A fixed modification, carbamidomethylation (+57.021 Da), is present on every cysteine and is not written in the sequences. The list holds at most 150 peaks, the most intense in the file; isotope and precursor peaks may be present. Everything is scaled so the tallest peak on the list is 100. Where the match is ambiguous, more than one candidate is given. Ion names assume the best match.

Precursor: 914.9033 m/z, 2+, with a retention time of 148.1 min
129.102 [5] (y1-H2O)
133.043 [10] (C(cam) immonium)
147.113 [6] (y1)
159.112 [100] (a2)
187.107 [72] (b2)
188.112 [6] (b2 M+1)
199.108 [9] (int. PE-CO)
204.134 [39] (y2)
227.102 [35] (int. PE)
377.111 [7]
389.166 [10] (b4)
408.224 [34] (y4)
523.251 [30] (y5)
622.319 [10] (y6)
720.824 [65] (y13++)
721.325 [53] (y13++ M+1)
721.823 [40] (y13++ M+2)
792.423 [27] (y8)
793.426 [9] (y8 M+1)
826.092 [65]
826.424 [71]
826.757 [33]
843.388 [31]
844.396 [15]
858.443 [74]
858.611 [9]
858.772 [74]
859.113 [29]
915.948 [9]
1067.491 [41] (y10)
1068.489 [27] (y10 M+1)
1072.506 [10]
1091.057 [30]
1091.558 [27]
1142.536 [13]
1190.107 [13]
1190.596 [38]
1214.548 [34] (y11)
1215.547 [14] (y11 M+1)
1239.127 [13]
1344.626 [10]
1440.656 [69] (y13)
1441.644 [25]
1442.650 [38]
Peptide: SVSDPEFCDGLVDGFGK, almost certain
PTMs: only the fixed ones; Explained intensity: 54%; Bond coverage: 10 of 16; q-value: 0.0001

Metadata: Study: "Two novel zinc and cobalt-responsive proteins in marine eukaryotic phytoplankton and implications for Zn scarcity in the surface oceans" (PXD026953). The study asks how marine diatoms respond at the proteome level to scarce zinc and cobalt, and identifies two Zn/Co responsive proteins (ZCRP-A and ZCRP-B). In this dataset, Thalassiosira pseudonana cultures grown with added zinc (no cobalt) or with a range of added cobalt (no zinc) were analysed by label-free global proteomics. Recorded for this sample: organism: Thalassiosira pseudonana; strain: CCMP1335; material: whole cells; treatment: zinc added (no cobalt); time: log phase; medium: EDTA-buffered trace metal seawater medium. The proteins underwent trypsin digestion. The instrument used was Q Exactive.